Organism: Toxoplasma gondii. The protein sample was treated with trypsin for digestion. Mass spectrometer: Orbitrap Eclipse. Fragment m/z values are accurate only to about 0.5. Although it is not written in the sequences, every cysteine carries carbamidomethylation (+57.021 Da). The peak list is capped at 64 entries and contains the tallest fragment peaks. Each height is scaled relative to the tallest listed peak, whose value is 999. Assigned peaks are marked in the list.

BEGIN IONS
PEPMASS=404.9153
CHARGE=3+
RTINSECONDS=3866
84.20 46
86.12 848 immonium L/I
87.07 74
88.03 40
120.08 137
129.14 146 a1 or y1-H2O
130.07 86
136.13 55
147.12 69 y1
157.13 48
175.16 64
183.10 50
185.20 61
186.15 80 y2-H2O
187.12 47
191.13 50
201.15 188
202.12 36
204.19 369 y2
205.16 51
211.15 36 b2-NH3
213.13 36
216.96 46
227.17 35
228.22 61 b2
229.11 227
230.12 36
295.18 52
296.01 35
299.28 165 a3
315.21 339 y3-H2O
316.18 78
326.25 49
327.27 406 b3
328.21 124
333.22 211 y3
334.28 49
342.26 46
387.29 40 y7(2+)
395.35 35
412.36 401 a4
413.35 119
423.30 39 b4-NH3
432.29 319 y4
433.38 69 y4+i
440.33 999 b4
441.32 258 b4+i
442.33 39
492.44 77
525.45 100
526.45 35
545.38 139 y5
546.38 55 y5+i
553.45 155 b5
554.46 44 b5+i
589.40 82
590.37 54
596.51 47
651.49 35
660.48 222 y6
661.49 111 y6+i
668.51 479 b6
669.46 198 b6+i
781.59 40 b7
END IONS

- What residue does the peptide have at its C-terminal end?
  The residue is lysine (K).

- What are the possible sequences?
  {"RAVLLDLVEGK": 0.99}

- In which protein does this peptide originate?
  Myosin heavy chain, putative (TGME49_258060, A0A125YSN0), residues 198 to 208.

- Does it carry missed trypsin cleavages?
  Cleavage did not occur after R1; the total is 1.